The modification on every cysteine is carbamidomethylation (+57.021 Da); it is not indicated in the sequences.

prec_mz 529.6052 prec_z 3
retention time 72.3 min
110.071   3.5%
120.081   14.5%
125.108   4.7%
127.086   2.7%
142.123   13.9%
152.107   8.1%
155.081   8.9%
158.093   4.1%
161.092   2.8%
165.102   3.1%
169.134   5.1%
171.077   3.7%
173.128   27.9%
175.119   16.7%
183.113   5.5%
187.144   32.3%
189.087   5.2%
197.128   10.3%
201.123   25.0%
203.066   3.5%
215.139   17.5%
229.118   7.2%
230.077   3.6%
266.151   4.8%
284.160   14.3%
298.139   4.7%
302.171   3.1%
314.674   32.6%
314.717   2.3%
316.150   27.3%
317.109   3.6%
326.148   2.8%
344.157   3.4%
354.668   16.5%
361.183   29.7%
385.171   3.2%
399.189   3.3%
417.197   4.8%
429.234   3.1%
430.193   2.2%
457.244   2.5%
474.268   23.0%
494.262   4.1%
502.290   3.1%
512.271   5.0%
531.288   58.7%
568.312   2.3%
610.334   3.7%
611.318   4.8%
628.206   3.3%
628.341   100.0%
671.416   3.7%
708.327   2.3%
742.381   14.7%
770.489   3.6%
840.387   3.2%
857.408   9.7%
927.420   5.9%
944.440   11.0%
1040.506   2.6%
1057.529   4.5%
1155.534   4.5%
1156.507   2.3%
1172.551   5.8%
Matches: {"LTSLDLSDNPGLGER": "99%"}
Modified residues: none
Source protein: Monocyte differentiation antigen CD14 (CD14, P08571)
Location: 196-210
Species: Homo sapiens
Neutral mass: 1585.794 Da
Termini: one end was not made by the enzyme
Matched peaks: y1 +R 175.119; y3 +GE 361.183; y4 +L 474.268; y5 +G 531.288; y5++ 266.151; y6 +P 628.341; y6++ 314.674; y7 +N 742.381; y8 +D 857.408; y9 +S 944.440; y10 +L 1057.529; y11 +D 1172.551; b2 +LT 215.139; b3 +S 302.171; y1-NH3 158.093; y3-NH3 344.157; y4-NH3 457.244; y6-H2O 610.334; y6-NH3 611.318; y8-NH3 840.387; y9-NH3 927.420; y10-NH3 1040.506; y11-NH3 1155.534; b2-H2O 197.128; b3-H2O 284.160; b5-H2O 512.271; a2 187.144; int PG-CO 127.086; int PG 155.081; int TS-CO 161.092; int TS-H2O 171.077; int SL-CO 173.128; int SL-H2O 183.113; int TS 189.087; int SL 201.123; int SD 203.066; int LD 229.118; int DN 230.077; int SLD-H2O 298.139; int SLD 316.150; int SDN 317.109; int TSLD 417.197; int SLDL 429.234; int LSDN 430.193

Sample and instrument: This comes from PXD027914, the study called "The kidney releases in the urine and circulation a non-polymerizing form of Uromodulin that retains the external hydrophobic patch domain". Taxonomy: Homo sapiens. The sample: material: urine; method: Orbitrap Exploris 480, FAIMS 3 compensation voltages, 180 min gradient. The proteins had been digested by trypsin. The fragments were produced by HCD.